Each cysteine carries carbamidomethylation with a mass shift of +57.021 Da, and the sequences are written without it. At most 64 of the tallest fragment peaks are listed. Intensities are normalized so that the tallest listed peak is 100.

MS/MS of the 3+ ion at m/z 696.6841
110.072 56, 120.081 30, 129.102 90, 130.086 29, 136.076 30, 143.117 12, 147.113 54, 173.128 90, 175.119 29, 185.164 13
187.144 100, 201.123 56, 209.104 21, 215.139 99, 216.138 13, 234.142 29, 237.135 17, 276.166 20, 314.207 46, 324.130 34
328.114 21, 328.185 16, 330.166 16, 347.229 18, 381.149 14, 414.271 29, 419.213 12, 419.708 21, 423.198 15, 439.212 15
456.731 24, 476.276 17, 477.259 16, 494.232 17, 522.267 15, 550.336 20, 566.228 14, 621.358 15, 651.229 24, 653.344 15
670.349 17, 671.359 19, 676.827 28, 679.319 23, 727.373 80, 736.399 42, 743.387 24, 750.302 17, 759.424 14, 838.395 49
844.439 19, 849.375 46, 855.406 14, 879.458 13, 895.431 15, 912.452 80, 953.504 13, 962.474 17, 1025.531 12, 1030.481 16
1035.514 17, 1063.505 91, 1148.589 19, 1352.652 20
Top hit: TLVVHADPDDLGQGGHELSK 99%
Formula: C89H142N26O32
Theoretical neutral mass: 2087.0283 Da
Error: +1.0 ppm
Matched intensity: 72%
Cleavages seen: 13 of 19
Measured neutral mass: 2087.030 Da
Residues whose order the peaks leave open: T1-L2, A6-D7, P8-D10, G12-Q13, G15-H16
Annotation: y1 = 147.113, y2 = 234.142, y3 = 347.229, y4 = 476.276, y6 = 670.349, y7 = 727.373, y9 = 912.452, y9++ = 456.731, y10 = 1025.531, y13 = 1352.652, y13++ = 676.827, y16++ = 838.395, b2 = 215.139, b3 = 314.207, b5 = 550.336, b7 = 736.399, b10 = 1063.505, y1-H2O = 129.102, y1-NH3 = 130.086, y2-H2O = 216.138, y8-H2O++ = 419.213, y8-NH3++ = 419.708, y9-NH3 = 895.431, b19-H2O++ = 962.474, a2 = 187.144, a10 = 1035.514, internal LS-CO = 173.128, internal LS = 201.123, internal HA = 209.104, internal VH = 237.135, internal HAD = 324.130, internal DPD = 328.114, internal ELS = 330.166, internal GGHE = 381.149, internal VHAD = 423.198, H immonium = 110.072

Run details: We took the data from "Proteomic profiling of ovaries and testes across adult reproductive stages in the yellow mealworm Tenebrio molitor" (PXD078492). The sample is from Tenebrio molitor. Conditions of this sample: material: ovary; time: 1 days post-eclosion. Digestion protease: trypsin. Run on Q Exactive HF, fragmented with HCD.